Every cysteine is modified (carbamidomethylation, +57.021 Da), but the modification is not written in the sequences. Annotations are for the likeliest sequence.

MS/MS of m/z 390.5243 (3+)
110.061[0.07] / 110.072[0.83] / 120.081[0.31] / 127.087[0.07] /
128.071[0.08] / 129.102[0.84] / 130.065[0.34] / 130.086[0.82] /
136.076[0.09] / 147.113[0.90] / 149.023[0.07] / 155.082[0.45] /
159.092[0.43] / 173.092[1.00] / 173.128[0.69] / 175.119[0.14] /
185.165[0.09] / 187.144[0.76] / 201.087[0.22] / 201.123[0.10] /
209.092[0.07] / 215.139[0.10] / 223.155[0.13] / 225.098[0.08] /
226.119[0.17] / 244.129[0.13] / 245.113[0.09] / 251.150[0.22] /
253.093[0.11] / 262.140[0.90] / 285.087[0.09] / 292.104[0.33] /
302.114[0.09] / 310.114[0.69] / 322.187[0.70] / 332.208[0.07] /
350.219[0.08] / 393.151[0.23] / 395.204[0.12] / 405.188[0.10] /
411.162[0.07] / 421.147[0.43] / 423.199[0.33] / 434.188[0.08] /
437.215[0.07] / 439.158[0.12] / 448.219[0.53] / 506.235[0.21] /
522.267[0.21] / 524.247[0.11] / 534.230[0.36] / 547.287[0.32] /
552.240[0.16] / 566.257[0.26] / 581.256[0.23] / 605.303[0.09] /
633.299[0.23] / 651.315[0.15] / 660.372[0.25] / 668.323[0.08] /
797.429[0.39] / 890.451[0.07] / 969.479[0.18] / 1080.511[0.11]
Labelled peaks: immonium H = 110.072; y(1)-H2O = 129.102; y(1)-NH3 = 130.086; y(1) = 147.113; immonium W = 159.092; a(2) = 173.092; b(2) = 201.087; y(2)-H2O = 244.129; y(2)-NH3 = 245.113; y(2) = 262.140; internal GDH = 310.114; internal HLV = 350.219; internal GDHL = 423.199; internal EGDH = 439.158; y(3) = 448.219; y(4) = 547.287; y(5) = 660.372; y(6) = 797.429; y(8) = 969.479; y(9)-H2O = 1080.511
Top candidate: AEGDHLVWDK
Confidence: very strong, 99%
Also possible: none in contention
Formula: C52H76N14O17
Calculated monoisotopic mass: 1168.5513 Da
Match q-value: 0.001
Order taken from the database: A1-E2, G3-D4

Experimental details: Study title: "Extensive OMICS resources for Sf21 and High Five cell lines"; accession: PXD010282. Species in the dataset: Spodoptera frugiperda and Trichoplusia ni. Sample conditions: strain: Sf21; material: cells; extract: tryptic peptides, high pH reversed-phase prefractionated; method: MaxQuant Andromeda peak list, HCD FTMS. Digestion was done with trypsin. Where isotope peaks gave a fragment's charge, it was converted to its singly charged m/z.